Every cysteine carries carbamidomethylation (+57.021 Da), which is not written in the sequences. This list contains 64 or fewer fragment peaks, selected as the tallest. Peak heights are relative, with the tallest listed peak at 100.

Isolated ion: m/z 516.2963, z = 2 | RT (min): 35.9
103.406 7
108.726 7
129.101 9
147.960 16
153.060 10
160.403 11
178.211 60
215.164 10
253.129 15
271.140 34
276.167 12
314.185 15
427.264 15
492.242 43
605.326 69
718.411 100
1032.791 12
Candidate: AK[+114.0429]LISETR
Estimated confidence: 99%
Formula: C43H78N14O15; Mass error: +0.9 ppm; Explained intensity: 57%; Bonds covered: 4 of 7; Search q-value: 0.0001; Source protein: Motile sperm domain-containing protein 2 (MOSPD2, Q8NHP6); Protein positions: 10-17; Taxon: Homo sapiens; Residues the ladder does not order: A1-K2, S5-E6, T7-R8
What each peak is:
- y2 +TR, 276.167
- y4 +SE, 492.242
- y5 +I, 605.326
- y6 +L, 718.411
- b2 +AK[+114.0429], 314.185
- b3 +L, 427.264

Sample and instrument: organism=Homo sapiens. The sample: strain: HEK293T; material: cells; extract: K-ε-GG ubiquitin remnant peptide enrichment. Proteins were proteolysed with trypsin. Recorded with HCD fragmentation (instrument: Orbitrap Fusion Lumos).